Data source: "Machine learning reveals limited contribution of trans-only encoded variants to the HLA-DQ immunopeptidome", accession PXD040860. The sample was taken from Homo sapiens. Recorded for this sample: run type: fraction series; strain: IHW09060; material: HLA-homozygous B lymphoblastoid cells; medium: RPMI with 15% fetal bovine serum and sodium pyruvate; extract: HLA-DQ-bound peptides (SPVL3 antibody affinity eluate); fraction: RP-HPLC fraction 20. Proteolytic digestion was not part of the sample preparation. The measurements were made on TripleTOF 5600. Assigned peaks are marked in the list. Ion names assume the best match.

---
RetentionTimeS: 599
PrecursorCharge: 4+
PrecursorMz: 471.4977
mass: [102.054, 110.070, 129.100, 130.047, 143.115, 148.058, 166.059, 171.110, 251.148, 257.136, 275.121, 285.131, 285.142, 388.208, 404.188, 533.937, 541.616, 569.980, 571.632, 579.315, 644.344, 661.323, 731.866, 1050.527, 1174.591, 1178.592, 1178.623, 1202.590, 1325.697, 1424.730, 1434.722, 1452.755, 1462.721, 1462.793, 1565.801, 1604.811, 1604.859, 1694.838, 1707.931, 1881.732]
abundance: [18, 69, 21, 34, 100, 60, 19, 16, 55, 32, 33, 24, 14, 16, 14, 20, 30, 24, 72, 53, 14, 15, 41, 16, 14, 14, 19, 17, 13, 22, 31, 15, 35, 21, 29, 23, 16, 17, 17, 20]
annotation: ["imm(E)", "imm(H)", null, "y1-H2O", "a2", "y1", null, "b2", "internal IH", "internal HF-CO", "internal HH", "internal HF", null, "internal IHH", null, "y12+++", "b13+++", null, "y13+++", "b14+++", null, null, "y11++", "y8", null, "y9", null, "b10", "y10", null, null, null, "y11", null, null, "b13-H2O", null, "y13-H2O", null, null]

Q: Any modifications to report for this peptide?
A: No, none.

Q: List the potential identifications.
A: GIIHHFKTMHRYTLE
Conf.: firm, 99%

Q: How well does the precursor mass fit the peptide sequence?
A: The calculated m/z is 471.4991, so the error is -2.9 ppm.

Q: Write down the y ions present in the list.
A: y1, y8, y9, y10, y11, y12 and y13.